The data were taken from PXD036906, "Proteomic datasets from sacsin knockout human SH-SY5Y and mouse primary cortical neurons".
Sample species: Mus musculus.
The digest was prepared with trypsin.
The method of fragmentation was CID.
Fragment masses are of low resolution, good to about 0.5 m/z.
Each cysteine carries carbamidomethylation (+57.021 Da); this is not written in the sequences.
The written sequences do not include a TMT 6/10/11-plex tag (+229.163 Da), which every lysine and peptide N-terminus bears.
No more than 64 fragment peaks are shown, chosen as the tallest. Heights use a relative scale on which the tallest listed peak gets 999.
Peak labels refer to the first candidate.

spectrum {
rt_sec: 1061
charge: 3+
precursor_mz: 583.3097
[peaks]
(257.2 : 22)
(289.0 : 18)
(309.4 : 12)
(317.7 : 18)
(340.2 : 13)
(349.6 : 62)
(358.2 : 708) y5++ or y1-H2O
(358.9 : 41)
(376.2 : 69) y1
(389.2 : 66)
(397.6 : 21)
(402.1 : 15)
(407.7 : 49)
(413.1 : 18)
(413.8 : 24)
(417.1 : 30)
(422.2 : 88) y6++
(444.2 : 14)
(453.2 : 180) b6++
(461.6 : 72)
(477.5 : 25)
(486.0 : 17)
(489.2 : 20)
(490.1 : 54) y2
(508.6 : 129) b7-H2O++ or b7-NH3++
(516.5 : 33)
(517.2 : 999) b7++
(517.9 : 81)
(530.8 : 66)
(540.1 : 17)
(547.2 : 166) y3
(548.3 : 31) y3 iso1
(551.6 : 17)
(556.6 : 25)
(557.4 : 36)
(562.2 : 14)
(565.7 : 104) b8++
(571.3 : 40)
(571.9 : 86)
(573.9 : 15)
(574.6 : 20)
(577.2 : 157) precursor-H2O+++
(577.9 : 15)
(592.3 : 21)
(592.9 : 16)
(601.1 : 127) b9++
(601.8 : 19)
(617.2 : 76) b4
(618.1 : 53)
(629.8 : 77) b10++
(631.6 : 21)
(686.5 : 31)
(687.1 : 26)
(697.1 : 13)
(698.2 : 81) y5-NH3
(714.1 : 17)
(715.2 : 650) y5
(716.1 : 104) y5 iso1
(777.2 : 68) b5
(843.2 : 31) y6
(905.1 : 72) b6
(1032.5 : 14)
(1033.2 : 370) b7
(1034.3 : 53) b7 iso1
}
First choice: TASQCQQPAGNK
How sure: almost certain
Mods: only the fixed ones
Formula: C66[13C]8H124N20[15N]2O24S
Calculated monoisotopic mass: 1746.9089 Da
Explained intensity: 78%
Bonds covered: 8 of 11
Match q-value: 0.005
Protein match: Adenylyl cyclase-associated protein 1 (Cap1, P40124)
Location: 88-99
Taxon: Mus musculus
Specificity: one end was not made by the enzyme